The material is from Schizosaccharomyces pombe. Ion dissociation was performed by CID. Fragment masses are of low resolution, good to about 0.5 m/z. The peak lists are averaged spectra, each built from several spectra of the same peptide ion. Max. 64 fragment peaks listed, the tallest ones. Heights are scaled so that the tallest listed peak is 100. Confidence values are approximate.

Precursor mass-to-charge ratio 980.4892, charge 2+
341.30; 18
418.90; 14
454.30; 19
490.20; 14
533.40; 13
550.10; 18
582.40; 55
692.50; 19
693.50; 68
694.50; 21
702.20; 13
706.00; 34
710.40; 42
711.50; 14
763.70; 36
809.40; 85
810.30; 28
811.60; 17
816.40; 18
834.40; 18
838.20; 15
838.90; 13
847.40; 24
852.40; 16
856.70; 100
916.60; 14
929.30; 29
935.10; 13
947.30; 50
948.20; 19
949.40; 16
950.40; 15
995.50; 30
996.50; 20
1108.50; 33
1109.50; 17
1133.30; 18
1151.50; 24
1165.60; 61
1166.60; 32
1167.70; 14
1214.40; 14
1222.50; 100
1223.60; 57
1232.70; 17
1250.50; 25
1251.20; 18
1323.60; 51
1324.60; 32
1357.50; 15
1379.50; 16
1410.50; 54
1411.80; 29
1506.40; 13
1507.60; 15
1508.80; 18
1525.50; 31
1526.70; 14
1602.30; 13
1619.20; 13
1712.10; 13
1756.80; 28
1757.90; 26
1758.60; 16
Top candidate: TFWDSTGGLWVQGALHGK (prob. 99%)
Calculated mass: 1958.9639 Da
Intensity explained: 69%
Cleavages seen: 14 of 17
Order not fixed by the main ion series: T1-F2, G13-A14, G17-K18
Assignments:
  341.30 y3
  454.30 y4
  582.40 y6
  710.40 y7
  809.40 y8
  995.50 y9
  1108.50 y10
  1165.60 y11
  1222.50 y12
  1323.60 y13
  1410.50 y14
  706.00 y14++
  1525.50 y15
  763.70 y15++
  856.70 y16++
  550.10 b4
  852.40 b8
  1151.50 b10
  1250.50 b11
  1506.40 b14
  1756.80 b16
  834.40 b8-H2O
  947.30 b9-H2O
  1133.30 b10-H2O
  711.50 y7 M+1
  810.30 y8 M+1
  948.20 b9-H2O M+1
  996.50 y9 M+1
  1109.50 y10 M+1
  1166.60 y11 M+1
  1223.60 y12 M+1
  1324.60 y13 M+1
  1526.70 y15 M+1
  1757.90 b16 M+1